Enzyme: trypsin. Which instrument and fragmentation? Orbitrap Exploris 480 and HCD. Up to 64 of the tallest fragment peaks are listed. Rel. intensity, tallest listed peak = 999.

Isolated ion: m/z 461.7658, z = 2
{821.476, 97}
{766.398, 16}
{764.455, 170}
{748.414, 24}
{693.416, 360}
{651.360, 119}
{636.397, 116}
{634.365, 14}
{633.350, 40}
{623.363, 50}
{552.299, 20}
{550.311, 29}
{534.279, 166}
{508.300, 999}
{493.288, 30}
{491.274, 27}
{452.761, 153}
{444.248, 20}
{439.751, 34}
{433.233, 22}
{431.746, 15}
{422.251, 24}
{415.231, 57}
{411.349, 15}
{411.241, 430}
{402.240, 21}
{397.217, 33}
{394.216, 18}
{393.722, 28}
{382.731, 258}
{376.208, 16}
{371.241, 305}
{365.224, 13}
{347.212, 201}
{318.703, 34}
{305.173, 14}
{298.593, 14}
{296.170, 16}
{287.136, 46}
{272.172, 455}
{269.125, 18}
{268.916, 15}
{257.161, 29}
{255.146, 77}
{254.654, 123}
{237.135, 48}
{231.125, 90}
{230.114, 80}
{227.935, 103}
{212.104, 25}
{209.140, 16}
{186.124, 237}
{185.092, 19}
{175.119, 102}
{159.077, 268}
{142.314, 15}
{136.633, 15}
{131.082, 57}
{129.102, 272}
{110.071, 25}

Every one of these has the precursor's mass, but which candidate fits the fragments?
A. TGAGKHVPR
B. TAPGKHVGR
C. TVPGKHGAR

It is A, TGAGKHVPR. b and y ions matched: 19 for A, 4 for B and 4 for C.

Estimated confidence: 99%
Ions assigned:
110.07 → imm H
131.08 → a2+
159.08 → b2+
175.12 → y1+
186.12 → GK internal
209.14 → HV-CO internal
212.10 → b3-H2O+
230.11 → b3+
237.14 → HV internal
254.65 → y4++
255.15 → y2-NH3+
257.16 → AGK internal
269.13 → b4-H2O+
272.17 → y2+
287.14 → b4+
318.70 → y5++
347.21 → y6++
371.24 → y3+
382.73 → y7++
397.22 → b5-H2O+
411.24 → y8++
415.23 → b5+
422.25 → GKHV internal
452.76 → prec-H2O++
491.27 → y4-NH3+
508.30 → y4+
534.28 → b6-H2O+
623.36 → a7+
633.35 → b7-H2O+
636.40 → y5+
651.36 → b7+
693.42 → y6+
748.41 → b8+
764.46 → y7+
821.48 → y8+